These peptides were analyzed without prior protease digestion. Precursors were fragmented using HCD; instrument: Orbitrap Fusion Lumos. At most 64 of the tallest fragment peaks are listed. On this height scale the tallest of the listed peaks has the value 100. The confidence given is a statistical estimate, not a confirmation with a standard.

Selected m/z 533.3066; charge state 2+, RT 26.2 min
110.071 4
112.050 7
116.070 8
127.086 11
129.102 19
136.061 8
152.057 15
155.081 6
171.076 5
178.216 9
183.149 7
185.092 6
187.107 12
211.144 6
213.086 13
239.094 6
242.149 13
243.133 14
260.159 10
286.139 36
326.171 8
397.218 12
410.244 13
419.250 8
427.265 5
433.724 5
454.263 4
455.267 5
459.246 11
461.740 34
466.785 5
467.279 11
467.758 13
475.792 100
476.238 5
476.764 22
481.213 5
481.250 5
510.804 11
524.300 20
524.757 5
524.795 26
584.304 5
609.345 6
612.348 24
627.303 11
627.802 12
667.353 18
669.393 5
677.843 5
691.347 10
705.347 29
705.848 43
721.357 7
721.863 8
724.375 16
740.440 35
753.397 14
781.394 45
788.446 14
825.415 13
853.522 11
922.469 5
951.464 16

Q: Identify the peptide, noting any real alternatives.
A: DPLKSKHQL
Probability correct: 0.99
Competing matches: none close

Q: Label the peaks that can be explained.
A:
110.071,immonium H
185.092,a2
213.086,b2
242.149,y2-H2O
243.133,y2-NH3
260.159,y2
326.171,b3
397.218,y3
427.265,y7(2+)
454.263,b4
459.246,b8-NH3(2+)
466.785,y8-H2O(2+)
467.279,y8-NH3(2+)
467.758,b8(2+)
475.792,y8(2+)
481.250,SKHQ internal
524.300,parent-H2O(2+)
524.795,parent-NH3(2+)
612.348,y5
669.393,b6
740.440,y6
788.446,b7-H2O
853.522,y7

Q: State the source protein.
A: Calpain-7 (CAPN7, Q9Y6W3), residues 77 to 85.

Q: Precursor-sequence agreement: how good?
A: m/z (calc) = 533.3062; error = +0.8 ppm.